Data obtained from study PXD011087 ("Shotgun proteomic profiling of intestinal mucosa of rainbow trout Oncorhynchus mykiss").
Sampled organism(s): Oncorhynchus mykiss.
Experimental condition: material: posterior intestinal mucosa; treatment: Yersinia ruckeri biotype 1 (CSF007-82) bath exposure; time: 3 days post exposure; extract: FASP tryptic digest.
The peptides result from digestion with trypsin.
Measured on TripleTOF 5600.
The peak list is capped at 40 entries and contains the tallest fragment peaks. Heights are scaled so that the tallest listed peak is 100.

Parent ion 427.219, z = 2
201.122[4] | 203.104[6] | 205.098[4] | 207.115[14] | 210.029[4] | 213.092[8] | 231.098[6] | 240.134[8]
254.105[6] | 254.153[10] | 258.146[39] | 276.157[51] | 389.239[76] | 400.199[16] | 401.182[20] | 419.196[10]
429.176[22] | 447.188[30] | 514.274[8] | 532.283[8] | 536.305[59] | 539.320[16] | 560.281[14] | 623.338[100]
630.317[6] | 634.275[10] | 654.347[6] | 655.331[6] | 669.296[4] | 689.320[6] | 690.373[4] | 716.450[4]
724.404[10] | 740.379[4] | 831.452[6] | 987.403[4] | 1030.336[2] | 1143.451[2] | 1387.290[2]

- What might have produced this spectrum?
  ETSFIEK
Est. probability: 98%
Could also be: none

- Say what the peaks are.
  y5 = 623.338 | y3 = 389.239 | y4 = 536.305 | y2 = 276.157 | y2-18 = 258.146 | b4-18 = 447.188 | a2 = 203.104 | b2 = 231.098 | b6-18 = 689.320

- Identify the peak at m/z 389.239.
  The annotation at m/z 389.239 is y3, which stands for the last 3 residues (IEK), charge 1+.

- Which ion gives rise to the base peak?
  Identity of m/z 623.338: y5 - the last 5 residues (SFIEK), charge 1+.